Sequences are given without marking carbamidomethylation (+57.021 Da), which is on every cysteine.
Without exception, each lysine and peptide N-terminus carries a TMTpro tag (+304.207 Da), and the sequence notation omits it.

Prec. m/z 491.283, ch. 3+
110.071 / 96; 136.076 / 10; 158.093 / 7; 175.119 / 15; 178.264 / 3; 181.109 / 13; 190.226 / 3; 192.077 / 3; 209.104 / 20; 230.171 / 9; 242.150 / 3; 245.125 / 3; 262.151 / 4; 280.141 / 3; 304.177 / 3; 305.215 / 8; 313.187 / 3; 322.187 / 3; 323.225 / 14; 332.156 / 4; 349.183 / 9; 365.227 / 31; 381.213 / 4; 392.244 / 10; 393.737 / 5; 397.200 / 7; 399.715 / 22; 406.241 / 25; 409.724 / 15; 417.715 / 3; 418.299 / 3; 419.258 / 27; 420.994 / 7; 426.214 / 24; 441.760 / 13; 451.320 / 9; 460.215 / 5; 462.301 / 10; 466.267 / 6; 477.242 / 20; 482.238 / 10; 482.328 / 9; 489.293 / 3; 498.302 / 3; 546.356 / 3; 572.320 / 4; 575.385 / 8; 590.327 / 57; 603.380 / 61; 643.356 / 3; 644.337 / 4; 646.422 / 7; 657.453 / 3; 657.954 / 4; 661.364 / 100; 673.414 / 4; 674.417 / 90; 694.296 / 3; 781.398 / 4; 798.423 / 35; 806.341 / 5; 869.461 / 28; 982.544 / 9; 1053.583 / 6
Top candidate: NALAHALQSSR
Match probability: 99%
Mods: only the fixed ones
Elemental formula: C56[13C]7H107N19[15N]2O19
Calculated mass: 1470.8228 Da
Intensity explained: 78%
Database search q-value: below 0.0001
Measured neutral mass: 1470.827 Da
Order not fixed by the main ion series: none
Identified fragments: 110.071 (H immonium); 158.093 (y1-NH3); 175.119 (y1); 181.109 (internal AH-CO); 209.104 (internal AH); 242.150 (internal LQ); 245.125 (y2-NH3); 262.151 (y2); 280.141 (internal AHA); 305.215 (whole tag); 313.187 (internal ALQ); 322.187 (internal LAH); 332.156 (y3-NH3); 349.183 (y3); 399.715 (y7^2); 406.241 (b5^2); 419.258 (b1); 441.760 (b6^2); 460.215 (y4-NH3); 462.301 (a2); 477.242 (y4); 489.293 (b7-H2O^2); 498.302 (b7^2); 572.320 (y5-H2O); 575.385 (a3); 590.327 (y5); 603.380 (b3); 643.356 (y6-H2O); 644.337 (y6-NH3); 646.422 (a4); 661.364 (y6); 674.417 (b4); 781.398 (y7-NH3); 798.423 (y7); 869.461 (y8); 982.544 (y9); 1053.583 (y10)

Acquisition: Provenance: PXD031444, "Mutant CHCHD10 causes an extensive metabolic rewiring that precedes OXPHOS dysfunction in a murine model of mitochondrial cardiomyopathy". Species of origin: Mus musculus. Sample conditions: material: heart. The proteins had been digested by trypsin. Spectra were acquired by HCD fragmentation; the instrument was Orbitrap Fusion Lumos.